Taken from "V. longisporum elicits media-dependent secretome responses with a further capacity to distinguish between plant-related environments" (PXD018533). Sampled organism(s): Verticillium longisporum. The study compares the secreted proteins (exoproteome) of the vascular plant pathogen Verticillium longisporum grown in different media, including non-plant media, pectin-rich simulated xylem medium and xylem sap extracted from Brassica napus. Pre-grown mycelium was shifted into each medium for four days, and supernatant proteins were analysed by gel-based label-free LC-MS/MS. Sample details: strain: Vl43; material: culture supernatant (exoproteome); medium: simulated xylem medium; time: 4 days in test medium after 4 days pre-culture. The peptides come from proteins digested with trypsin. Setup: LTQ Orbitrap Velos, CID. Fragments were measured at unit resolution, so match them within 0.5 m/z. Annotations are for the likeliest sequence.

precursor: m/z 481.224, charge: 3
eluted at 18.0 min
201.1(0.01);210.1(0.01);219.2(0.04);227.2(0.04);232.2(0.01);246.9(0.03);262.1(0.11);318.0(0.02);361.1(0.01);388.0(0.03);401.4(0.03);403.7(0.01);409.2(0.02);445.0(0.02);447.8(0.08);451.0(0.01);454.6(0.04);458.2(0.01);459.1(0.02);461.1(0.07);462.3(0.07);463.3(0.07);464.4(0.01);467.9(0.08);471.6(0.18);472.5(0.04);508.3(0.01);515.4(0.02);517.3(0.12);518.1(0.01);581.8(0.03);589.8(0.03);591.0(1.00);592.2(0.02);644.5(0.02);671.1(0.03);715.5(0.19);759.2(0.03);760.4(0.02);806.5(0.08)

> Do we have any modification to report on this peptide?
Yes, this peptide has carbamidomethylation on C2 and carbamidomethylation on C8.

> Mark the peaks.
y4 at 462.3, y7 at 806.5, y8++ at 467.9, y9++ at 517.3, y10++ at 591.0, y11++ at 671.1, b2 at 262.1, b3 at 409.2, b6-H2O at 715.5

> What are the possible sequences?
TC[Carbamidomethyl]FVKPSC[Carbamidomethyl]TEGR (prob. 99%)

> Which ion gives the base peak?
The signal at m/z 591.0 is annotated y10++: the last 10 residues (FVKPSCTEGR), charge 2+.